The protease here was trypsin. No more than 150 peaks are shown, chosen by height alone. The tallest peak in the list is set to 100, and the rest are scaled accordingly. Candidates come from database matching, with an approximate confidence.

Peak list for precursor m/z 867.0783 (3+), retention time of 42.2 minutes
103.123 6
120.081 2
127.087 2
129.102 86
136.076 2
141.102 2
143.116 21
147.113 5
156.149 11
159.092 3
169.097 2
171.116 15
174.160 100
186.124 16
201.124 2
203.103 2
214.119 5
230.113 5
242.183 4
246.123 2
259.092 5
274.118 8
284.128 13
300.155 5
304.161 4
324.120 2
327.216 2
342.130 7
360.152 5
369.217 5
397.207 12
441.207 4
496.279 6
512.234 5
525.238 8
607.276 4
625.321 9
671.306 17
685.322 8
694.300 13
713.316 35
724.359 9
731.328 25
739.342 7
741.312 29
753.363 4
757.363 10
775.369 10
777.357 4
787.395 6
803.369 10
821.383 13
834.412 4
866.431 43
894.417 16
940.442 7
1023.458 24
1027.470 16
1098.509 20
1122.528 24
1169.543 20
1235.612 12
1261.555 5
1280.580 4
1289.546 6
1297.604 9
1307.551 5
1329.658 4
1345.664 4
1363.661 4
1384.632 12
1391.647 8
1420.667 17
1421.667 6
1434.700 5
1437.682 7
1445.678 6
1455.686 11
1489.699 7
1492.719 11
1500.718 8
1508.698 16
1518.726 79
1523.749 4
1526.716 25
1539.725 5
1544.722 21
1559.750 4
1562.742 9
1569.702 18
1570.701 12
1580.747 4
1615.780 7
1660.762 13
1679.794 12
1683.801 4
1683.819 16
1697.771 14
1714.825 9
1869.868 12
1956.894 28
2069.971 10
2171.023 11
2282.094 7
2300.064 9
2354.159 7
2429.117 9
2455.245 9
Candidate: AVEETISWLDASQAASTDEYKER
Chance of being right: 99%
Theoretical neutral mass: 2598.2086 Da
Precursor neutral mass: 2598.213 Da
Residues whose order the peaks leave open: A1-V2, L9-D10, T17-D18, E19-K21, E22-R23
Assigned peaks: 136.08 (immonium Y) | 143.12 (a(2)) | 159.09 (immonium W) | 171.12 (b(2)) | 230.11 (internal AAS) | 300.16 (b(3)) | 304.16 (y(2)) | 512.23 (b(5)-H2O) | 625.32 (b(6)-H2O) | 724.36 (y(5)) | 821.38 (y(6)-H2O) | 940.44 (y(7)) | 1027.47 (y(8)) | 1098.51 (y(9)) | 1169.54 (y(10)) | 1280.58 (y(11)-NH3) | 1297.60 (y(11)) | 1384.63 (y(12)) | 1455.69 (y(13)) | 1683.80 (y(15)) | 1869.87 (y(16)) | 1956.89 (y(17)) | 2069.97 (y(18)) | 2171.02 (y(19)) | 2300.06 (y(20)) | 2429.12 (y(21))